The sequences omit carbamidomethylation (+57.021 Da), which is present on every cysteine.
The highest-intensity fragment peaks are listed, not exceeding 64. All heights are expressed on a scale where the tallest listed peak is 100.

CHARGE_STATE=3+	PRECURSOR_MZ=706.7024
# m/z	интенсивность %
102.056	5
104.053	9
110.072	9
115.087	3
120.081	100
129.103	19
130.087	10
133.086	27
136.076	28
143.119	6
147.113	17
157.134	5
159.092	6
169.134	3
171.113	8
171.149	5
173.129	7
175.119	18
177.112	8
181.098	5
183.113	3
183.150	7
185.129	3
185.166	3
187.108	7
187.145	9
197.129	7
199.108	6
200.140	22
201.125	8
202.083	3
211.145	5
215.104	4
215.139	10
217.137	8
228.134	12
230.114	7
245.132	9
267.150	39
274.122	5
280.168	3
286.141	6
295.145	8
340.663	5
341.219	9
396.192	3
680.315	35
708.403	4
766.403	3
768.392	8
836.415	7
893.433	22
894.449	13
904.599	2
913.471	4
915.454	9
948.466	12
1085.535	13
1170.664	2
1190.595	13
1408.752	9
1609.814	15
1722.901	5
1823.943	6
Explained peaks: y1 = 147.11, y8 = 948.47, y9 = 1085.54, y12 = 1408.75, y14 = 1609.81, y15 = 1722.90, y16 = 1823.94, b2 = 295.15, b3 = 396.19, y1-H2O = 129.10, y1-NH3 = 130.09, a2 = 267.15, immonium E = 102.06, immonium M = 104.05, immonium H = 110.07, immonium F = 120.08
ID: FFTLNSPILHGELEEMLK
Estimated probability: 90%
Competing matches: none found
Monoisotopic mass: 2117.0867 Da
Cleavages seen: 7 of 17
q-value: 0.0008
Protein's organism: Trypanosoma brucei
Precursor neutral mass: 2117.085 Da
Order not fixed by the main ion series: N5-S6, P7-L9, G11-L17

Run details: The analysed material came from Trypanosoma brucei. Sample conditions: material: cells; time: bloodstream form. The sample was digested using trypsin. The mass spectrometer was Q Exactive. Fragment m/z values are singly charged equivalents where a charge could be assigned, and as recorded otherwise.